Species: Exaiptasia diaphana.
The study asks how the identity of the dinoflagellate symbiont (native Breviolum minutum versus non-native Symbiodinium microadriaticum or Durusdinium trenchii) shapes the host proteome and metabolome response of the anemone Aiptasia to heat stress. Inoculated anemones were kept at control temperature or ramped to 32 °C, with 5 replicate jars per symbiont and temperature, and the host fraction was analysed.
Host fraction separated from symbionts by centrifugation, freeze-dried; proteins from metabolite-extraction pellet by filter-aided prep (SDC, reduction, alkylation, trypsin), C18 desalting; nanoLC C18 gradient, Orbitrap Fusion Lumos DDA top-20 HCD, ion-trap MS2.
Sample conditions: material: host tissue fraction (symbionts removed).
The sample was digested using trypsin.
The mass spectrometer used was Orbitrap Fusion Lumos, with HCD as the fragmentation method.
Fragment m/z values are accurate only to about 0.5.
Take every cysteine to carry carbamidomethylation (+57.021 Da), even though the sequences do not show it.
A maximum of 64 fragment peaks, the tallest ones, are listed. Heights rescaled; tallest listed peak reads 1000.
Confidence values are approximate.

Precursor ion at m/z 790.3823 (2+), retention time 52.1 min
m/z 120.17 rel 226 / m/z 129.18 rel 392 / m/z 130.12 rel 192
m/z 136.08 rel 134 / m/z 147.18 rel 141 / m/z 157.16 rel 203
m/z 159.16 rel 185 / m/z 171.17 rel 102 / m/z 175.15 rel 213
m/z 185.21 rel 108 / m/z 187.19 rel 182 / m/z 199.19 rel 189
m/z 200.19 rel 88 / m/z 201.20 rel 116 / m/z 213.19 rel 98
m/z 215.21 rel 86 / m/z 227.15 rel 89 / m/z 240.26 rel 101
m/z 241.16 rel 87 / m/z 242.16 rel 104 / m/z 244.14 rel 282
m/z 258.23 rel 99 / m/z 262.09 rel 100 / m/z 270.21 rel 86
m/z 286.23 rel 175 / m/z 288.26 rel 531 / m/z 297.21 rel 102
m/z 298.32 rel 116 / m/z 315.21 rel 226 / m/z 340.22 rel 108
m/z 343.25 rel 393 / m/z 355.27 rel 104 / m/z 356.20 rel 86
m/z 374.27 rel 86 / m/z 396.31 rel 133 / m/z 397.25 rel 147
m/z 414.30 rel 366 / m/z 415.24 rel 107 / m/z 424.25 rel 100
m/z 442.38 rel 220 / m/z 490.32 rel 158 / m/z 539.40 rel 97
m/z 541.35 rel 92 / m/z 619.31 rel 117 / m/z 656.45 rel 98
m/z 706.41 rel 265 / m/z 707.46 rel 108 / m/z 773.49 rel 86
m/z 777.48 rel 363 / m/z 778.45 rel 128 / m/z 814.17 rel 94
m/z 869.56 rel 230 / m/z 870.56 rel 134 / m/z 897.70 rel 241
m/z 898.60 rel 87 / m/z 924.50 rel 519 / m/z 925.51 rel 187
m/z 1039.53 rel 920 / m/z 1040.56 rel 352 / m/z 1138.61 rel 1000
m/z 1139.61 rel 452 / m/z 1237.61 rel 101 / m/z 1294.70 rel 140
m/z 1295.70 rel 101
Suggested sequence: VGEGVVDFASESDLR - very strong
Mods: none; Chemical formula: C67H106N18O26; Precursor error: -1.6 ppm; Explained intensity: 66%; Bonds covered: 12 of 14; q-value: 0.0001; Species: Exaiptasia diaphana; Residues whose order the peaks leave open: V1-G2, S12-D13
Identified fragments:
m/z 120.17 rel 226 annotation F immonium / m/z 129.18 rel 392 annotation a2 / m/z 130.12 rel 192 annotation ?
m/z 136.08 rel 134 annotation ? / m/z 147.18 rel 141 annotation ? / m/z 157.16 rel 203 annotation b2
m/z 159.16 rel 185 annotation ? / m/z 171.17 rel 102 annotation ? / m/z 175.15 rel 213 annotation y1
m/z 185.21 rel 108 annotation ? / m/z 187.19 rel 182 annotation ? / m/z 199.19 rel 189 annotation ?
m/z 200.19 rel 88 annotation ? / m/z 201.20 rel 116 annotation ? / m/z 213.19 rel 98 annotation ?
m/z 215.21 rel 86 annotation ? / m/z 227.15 rel 89 annotation ? / m/z 240.26 rel 101 annotation ?
m/z 241.16 rel 87 annotation ? / m/z 242.16 rel 104 annotation ? / m/z 244.14 rel 282 annotation ?
m/z 258.23 rel 99 annotation a3 / m/z 262.09 rel 100 annotation ? / m/z 270.21 rel 86 annotation y2-H2O
m/z 286.23 rel 175 annotation b3 / m/z 288.26 rel 531 annotation y2 / m/z 297.21 rel 102 annotation ?
m/z 298.32 rel 116 annotation ? / m/z 315.21 rel 226 annotation a4 / m/z 340.22 rel 108 annotation ?
m/z 343.25 rel 393 annotation b4 / m/z 355.27 rel 104 annotation ? / m/z 356.20 rel 86 annotation ?
m/z 374.27 rel 86 annotation ? / m/z 396.31 rel 133 annotation ? / m/z 397.25 rel 147 annotation ?
m/z 414.30 rel 366 annotation a5 / m/z 415.24 rel 107 annotation ? / m/z 424.25 rel 100 annotation b5-H2O
m/z 442.38 rel 220 annotation b5 / m/z 490.32 rel 158 annotation y4 / m/z 539.40 rel 97 annotation ?
m/z 541.35 rel 92 annotation b6 / m/z 619.31 rel 117 annotation y5 / m/z 656.45 rel 98 annotation b7
m/z 706.41 rel 265 annotation y6 / m/z 707.46 rel 108 annotation y6 isotope / m/z 773.49 rel 86 annotation ?
m/z 777.48 rel 363 annotation y7 / m/z 778.45 rel 128 annotation y7 isotope / m/z 814.17 rel 94 annotation ?
m/z 869.56 rel 230 annotation ? / m/z 870.56 rel 134 annotation ? / m/z 897.70 rel 241 annotation ?
m/z 898.60 rel 87 annotation ? / m/z 924.50 rel 519 annotation y8 / m/z 925.51 rel 187 annotation y8 isotope
m/z 1039.53 rel 920 annotation y9 / m/z 1040.56 rel 352 annotation y9 isotope / m/z 1138.61 rel 1000 annotation y10
m/z 1139.61 rel 452 annotation y10 isotope / m/z 1237.61 rel 101 annotation y11 / m/z 1294.70 rel 140 annotation y12
m/z 1295.70 rel 101 annotation y12 isotope